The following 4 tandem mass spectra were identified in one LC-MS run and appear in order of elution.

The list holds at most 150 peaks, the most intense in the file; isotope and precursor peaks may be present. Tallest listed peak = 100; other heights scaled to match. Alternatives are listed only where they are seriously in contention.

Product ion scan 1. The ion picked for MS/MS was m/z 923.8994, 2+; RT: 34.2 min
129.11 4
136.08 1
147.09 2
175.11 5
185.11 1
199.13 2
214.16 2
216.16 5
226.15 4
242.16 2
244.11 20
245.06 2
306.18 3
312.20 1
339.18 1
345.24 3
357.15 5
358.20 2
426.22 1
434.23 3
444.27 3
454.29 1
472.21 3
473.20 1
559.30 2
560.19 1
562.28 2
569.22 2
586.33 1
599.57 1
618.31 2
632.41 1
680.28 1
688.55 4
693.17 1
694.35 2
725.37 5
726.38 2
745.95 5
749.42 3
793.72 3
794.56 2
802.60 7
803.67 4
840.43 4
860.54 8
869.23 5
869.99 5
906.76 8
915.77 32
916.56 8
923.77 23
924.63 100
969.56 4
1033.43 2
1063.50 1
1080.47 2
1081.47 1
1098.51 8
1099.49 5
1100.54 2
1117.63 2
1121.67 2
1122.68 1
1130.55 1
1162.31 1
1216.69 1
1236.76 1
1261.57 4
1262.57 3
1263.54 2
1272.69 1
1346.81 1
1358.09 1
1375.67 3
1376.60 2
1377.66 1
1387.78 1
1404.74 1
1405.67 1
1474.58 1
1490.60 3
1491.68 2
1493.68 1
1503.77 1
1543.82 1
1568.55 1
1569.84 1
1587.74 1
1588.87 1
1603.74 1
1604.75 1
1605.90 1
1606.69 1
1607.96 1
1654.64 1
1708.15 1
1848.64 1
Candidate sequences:
- NEIDNYEEDYQKMR [very strong, 99%]
Modifications: none; Calculated monoisotopic mass: 1845.7839 Da; Matched intensity: 41%; Backbone bonds with an ion: 12 of 13
Peak identities:
imm. Y: 136.08
y1: 175.11
a2: 216.16
b2-H2O: 226.15
b2: 244.11
y2: 306.18
b3-H2O: 339.18
b3: 357.15
b3 M+1: 358.20
y3: 434.23
a4: 444.27
b4-H2O: 454.29
b4: 472.21
b4 M+1: 473.20
y4: 562.28
b5-NH3: 569.22
b5: 586.33
y10^2+: 688.55
y5: 725.37
y5 M+1: 726.38
y11^2+: 745.95
b6: 749.42
y12^2+: 802.60
y6: 840.43
precursor-NH3^2+: 915.77
y7: 969.56
y8-H2O: 1080.47
y8: 1098.51
y8 M+1: 1099.49
y9: 1261.57
y9 M+1: 1262.57
y10: 1375.67
y10 M+1: 1376.60
y11: 1490.60
y11 M+1: 1491.68
y12: 1603.74
b13-H2O: 1654.64

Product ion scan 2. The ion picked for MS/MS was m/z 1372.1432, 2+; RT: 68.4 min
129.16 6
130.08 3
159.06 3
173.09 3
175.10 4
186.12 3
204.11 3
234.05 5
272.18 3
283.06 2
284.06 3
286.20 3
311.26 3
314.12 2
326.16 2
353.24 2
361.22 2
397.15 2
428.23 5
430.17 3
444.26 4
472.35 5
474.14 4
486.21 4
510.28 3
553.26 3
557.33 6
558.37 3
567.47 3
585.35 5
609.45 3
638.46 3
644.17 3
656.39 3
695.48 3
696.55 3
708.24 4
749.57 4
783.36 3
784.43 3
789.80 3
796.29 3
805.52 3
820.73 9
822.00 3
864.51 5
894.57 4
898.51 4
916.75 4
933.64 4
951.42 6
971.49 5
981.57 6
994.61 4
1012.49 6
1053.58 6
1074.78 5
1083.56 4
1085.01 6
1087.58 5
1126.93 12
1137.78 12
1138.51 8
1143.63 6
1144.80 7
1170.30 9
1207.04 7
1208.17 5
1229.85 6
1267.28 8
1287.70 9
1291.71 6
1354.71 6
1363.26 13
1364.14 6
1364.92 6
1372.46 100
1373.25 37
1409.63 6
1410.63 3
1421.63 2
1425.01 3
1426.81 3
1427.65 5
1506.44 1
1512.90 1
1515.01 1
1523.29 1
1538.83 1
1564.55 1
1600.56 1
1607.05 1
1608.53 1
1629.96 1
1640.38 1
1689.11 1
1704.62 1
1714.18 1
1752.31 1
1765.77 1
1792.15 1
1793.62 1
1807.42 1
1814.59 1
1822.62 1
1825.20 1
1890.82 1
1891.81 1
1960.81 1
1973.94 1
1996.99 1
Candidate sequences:
- VADWLAQNNPPQMVWERTEEDSK [very strong, 99%]
Modifications: none; Calculated monoisotopic mass: 2742.2708 Da; Matched intensity: 19%; Backbone bonds with an ion: 12 of 22
Peak identities:
y1-H2O: 129.16
imm. W: 159.06
y2: 234.05
b3: 286.20
a4: 444.26
b4: 472.35
a5: 557.33
b5-H2O: 567.47
b5: 585.35
b6-H2O: 638.46
b6: 656.39
y11-H2O^2+: 696.55
y6: 708.24
b7: 784.43
y7: 864.51
b8: 898.51
b9-H2O: 994.61
b9: 1012.49
y20^2+: 1229.85
precursor-H2O^2+: 1363.26
y11: 1409.63
y11 M+1: 1410.63
b14: 1564.55

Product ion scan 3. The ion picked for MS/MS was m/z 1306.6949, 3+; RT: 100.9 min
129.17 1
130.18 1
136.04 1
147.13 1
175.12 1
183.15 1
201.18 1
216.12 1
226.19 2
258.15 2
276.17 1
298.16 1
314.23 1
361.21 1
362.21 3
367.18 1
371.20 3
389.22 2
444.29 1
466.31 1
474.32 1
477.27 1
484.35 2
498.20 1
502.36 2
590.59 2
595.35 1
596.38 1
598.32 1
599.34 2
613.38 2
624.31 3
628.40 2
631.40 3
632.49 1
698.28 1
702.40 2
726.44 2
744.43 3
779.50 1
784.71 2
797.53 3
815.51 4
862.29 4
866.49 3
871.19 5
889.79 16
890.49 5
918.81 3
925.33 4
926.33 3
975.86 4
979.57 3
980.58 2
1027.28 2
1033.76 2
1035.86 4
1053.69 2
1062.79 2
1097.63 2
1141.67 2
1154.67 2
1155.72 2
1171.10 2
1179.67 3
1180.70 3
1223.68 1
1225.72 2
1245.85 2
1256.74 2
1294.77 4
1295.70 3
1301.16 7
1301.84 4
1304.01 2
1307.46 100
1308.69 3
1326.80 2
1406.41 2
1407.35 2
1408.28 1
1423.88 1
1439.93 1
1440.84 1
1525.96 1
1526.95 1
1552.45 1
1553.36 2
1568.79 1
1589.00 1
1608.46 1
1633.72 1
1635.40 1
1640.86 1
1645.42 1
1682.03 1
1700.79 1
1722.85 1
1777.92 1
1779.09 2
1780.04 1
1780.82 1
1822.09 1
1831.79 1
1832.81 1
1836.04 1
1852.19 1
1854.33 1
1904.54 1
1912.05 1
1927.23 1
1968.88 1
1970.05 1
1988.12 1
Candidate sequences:
- STSLLELAPKPTSSINTIDTAPLSSVDSLINKFDSQK [very strong, 99%]
Modifications: none; Calculated monoisotopic mass: 3917.0521 Da; Matched intensity: 35%; Backbone bonds with an ion: 21 of 36
Peak identities:
y1-H2O: 129.17
y1: 147.13
b3: 276.17
a4: 361.21
y3: 362.21
b4-H2O: 371.20
b4: 389.22
a5: 474.32
y4: 477.27
b5-H2O: 484.35
b5: 502.36
y10^2+: 590.59
b6-H2O: 613.38
y5: 624.31
b6: 631.40
b6 M+1: 632.49
b7-H2O: 726.44
b7: 744.43
y14^2+: 784.71
b8-H2O: 797.53
b8: 815.51
y7: 866.49
b17^2+: 871.19
y16^2+: 889.79
y17^2+: 925.33
y18^2+: 975.86
y8: 979.57
b20^2+: 1035.86
y10: 1179.67
y11: 1294.77
y11 M+1: 1295.70
precursor-H2O^3+: 1301.16
y27^2+: 1439.93
b15: 1525.96
b15 M+1: 1526.95
y29^2+: 1552.45
y16: 1777.92
b34^2+: 1779.09

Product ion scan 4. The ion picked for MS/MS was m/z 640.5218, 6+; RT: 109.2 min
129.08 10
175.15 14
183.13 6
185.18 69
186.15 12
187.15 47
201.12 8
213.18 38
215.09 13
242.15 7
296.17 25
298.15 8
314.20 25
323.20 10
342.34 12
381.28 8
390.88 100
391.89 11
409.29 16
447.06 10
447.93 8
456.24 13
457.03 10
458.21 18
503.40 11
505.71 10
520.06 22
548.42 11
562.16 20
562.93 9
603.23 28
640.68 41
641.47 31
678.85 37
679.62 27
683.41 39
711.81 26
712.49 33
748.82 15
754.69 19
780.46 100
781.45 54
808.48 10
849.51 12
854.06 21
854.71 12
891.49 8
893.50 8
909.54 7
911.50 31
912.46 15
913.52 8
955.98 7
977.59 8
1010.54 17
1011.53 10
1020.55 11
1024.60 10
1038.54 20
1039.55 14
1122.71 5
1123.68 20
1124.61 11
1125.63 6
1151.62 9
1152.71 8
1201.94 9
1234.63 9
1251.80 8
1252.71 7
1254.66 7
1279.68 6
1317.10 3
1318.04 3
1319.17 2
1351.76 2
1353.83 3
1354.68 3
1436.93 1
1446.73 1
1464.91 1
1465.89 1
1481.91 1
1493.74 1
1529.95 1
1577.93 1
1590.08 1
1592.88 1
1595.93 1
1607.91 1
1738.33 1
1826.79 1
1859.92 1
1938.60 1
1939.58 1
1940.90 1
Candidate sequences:
- LVTLPEAIHFLTEIQVLDVRENPSLVMPPKPADR [very strong, 99%]
Modifications: none; Calculated monoisotopic mass: 3837.0863 Da; Matched intensity: 54%; Backbone bonds with an ion: 13 of 33
Peak identities:
y1: 175.15
a2: 185.18
b2: 213.18
b3-H2O: 296.17
b3: 314.20
y6^2+: 342.34
y7^2+: 390.88
b4-H2O: 409.29
y8^2+: 456.24
y4: 458.21
y9^2+: 505.71
y18^3+: 678.85
y6: 683.41
y19^3+ or y13^2+: 711.81
y20^3+: 754.69
y7: 780.46
y7 M+1: 781.45
y8-H2O: 893.50
y8: 911.50
y8 M+1: 912.46
y9: 1010.54
y9 M+1: 1011.53
b27^3+: 1020.55
y10: 1123.68
y10 M+1: 1124.61
b11: 1234.63
b13: 1464.91
b13 M+1: 1465.89
b14: 1577.93

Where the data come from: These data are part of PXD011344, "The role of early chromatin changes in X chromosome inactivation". Sample: Mus musculus. The sample: strain: TX1072 female embryonic stem cell line or derived clone; material: embryonic stem cell nuclear extract; extract: anti-FLAG immunoprecipitation, on-bead digest. Protease: trypsin. The instrument in this experiment was Orbitrap Fusion; ions were fragmented by HCD. Fragment m/z values are accurate only to about 0.5.